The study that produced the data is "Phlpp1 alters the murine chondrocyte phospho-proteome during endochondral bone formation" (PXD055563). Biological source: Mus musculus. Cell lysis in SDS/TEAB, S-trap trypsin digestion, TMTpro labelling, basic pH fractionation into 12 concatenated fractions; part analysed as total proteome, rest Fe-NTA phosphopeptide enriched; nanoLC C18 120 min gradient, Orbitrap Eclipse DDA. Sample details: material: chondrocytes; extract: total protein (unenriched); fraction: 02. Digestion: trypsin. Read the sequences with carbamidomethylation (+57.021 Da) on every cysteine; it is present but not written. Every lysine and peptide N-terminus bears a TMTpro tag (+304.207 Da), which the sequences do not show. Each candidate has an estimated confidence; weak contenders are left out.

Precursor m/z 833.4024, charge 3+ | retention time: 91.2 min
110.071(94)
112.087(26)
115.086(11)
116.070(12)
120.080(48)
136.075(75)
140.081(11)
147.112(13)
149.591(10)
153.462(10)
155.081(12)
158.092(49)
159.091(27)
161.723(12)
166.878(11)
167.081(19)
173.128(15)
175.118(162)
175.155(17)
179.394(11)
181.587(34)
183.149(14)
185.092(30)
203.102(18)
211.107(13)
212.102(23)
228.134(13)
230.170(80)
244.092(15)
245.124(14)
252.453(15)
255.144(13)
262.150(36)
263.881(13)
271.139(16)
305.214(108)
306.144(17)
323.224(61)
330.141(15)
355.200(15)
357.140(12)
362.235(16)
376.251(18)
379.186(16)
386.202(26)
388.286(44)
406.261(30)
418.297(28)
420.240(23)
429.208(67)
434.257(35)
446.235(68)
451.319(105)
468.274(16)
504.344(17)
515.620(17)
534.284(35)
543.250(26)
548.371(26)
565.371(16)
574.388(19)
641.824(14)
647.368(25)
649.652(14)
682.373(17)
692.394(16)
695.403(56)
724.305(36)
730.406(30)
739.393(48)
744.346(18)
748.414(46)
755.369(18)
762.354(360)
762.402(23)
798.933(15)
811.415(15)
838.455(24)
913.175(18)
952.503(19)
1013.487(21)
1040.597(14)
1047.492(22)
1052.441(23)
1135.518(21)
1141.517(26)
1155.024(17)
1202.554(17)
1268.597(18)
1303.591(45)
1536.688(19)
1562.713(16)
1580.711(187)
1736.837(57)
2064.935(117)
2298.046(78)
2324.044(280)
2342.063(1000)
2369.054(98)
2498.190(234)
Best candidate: ETFGVNNTVYGIDAMNPSSR with a sodium ion in place of a proton (+21.982 Da) (unlocalised)
Confidence in the match: about even
What each peak is: 762.354 [y7], 2498.190 [precursor], 175.118 [y1], 2064.935 [y19], 305.214 [cleaved tag], 136.075 [imm. Y], 446.235 [y4], 429.208 [y4-NH3], 1736.837 [b13], 158.092 [y1-NH3], 120.080 [imm. F], 739.393 [b4], 262.150 [y2], 434.257 [b1], 406.261 [a1], 543.250 [y5-NH3], 112.087 [imm. R-NH3], 838.455 [b5], 1052.441 [y10-NH3], 952.503 [b6], 744.346 [y7-H2O], 306.144 [internal TFG], 682.373 [b3], 271.139 [internal GVN], 330.141 [internal NNT], 245.124 [y2-NH3]